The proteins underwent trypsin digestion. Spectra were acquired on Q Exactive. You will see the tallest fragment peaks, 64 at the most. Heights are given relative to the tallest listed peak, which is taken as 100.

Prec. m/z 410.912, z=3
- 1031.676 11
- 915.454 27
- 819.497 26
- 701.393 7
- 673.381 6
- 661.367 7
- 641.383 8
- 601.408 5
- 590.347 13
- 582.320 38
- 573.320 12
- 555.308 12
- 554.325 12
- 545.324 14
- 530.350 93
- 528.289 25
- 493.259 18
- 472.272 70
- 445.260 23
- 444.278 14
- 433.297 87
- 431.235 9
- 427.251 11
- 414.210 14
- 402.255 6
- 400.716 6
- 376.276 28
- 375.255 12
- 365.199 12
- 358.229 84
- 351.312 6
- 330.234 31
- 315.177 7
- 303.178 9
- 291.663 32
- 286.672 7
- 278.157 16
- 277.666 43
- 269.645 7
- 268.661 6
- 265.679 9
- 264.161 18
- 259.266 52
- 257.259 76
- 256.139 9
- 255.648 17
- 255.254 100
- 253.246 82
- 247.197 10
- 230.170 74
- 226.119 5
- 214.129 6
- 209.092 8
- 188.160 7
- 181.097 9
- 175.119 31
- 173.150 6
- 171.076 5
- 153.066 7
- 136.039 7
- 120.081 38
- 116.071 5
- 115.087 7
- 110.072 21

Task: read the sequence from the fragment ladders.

Charge 3+ and m/z 410.912 put the neutral mass of the precursor at 1229.714 Da.

Beginning at water plus a proton (19.018), read the y ions from the C-terminus:
y1 376.276: +357.258 = K(+229.16)
y2 433.297: +57.021 = G
y3 530.350: +97.053 = P
MH+ minus the last y ion: 700.37 = an open gap

Take a proton (1.007) as the start and read the b series from the N-terminus:
b1 358.229: +357.222 = Q with the terminal +229.16
b2 472.272: +114.043 = N
b3 573.320: +101.048 = T

From b 573.320, y 530.350 and the neutral mass: 128.06 = Q

matched_peptide = [TMT6plex]-QNTQPGK[TMT6plex]; calculated_mass = 1229.713 Da.

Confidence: 95%
Peak labels:
230.170	intact tag
265.679	y3++
330.234	a1
358.229	b1
376.276	y1
433.297	y2
444.278	a2
472.272	b2
530.350	y3
545.324	a3
555.308	b3-H2O
573.320	b3
641.383	y4-NH3
Looks chimeric with: [TMT6plex]-QSHFADAQPQQR [z=4] - y1 175.119, y2 303.178, y3 431.235, b2 445.260, y4 528.289, b3 582.320, b6 915.454